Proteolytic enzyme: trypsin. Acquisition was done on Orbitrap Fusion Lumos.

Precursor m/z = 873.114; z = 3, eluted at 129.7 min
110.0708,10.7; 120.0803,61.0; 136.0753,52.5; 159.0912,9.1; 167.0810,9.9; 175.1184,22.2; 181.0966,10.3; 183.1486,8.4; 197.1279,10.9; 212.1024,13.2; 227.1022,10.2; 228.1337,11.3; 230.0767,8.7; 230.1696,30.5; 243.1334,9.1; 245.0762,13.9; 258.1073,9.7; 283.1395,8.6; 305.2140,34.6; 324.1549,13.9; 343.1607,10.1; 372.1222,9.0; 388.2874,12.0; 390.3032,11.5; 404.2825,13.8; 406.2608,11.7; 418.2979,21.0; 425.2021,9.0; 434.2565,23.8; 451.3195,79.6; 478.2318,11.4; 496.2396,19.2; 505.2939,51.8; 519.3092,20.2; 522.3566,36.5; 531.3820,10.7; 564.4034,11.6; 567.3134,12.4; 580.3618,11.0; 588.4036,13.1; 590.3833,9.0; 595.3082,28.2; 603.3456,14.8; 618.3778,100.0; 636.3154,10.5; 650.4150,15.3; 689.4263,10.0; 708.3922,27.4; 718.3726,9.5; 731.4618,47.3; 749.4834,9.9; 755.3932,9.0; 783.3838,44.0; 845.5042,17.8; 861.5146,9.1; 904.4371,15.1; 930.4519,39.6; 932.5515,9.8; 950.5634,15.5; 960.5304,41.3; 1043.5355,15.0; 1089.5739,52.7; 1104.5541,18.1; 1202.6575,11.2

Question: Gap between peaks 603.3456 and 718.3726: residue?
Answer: The interval measures 115.0270 and matches aspartate (D), residue mass 115.0269.

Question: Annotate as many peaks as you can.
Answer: 175.1184 -> y1, 603.3456 -> y5, 718.3726 -> y6, 904.4371 -> y8, 1104.5541 -> y10, 434.2565 -> b1, 636.3154 -> b3, 783.3838 -> b4, 930.4519 -> b5, 1043.5355 -> b6, 406.2608 -> a1, 755.3932 -> a4, 120.0803 -> immonium F, 305.2140 -> tag ion

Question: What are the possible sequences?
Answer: {"[TMTpro]-EDSFFLLDEISLADDSVLER": "99%"}